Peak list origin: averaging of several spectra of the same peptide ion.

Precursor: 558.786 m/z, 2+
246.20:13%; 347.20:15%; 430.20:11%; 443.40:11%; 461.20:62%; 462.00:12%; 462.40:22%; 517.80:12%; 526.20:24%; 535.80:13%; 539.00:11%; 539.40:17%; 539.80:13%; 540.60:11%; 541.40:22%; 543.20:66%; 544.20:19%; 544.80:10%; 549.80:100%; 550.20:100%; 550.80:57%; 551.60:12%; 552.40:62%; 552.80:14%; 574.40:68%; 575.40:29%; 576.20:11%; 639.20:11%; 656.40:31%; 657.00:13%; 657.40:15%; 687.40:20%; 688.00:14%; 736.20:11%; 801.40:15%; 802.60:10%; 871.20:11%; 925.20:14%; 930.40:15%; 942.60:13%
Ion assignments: 246.20: y2, 347.20: y3, 461.20: y4, 574.40: y5, 687.40: y6, 801.40: y7, 930.40: y8, 430.20: b4, 543.20: b5, 656.40: b6, 942.60: b9, 526.20: b5-NH3, 639.20: b6-NH3, 549.80: prec-H2O(2+), 544.20: b5 iso1, 575.40: y5 iso1, 802.60: y7 iso1
First choice: DAENLINTAR - 99%
Modified residues: none | Chemical formula: C45H77N15O18 | Matched intensity: 52% | Cleavages seen: 8 of 9 | From protein: Laminin subunit gamma-1 (lamc1, Q1LVF0) | Residues the ladder does not order: D1-A2

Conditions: Sampled organism(s): Danio rerio. The technique used to fragment the peptides was CID. Fragment m/z values are accurate only to about 0.5.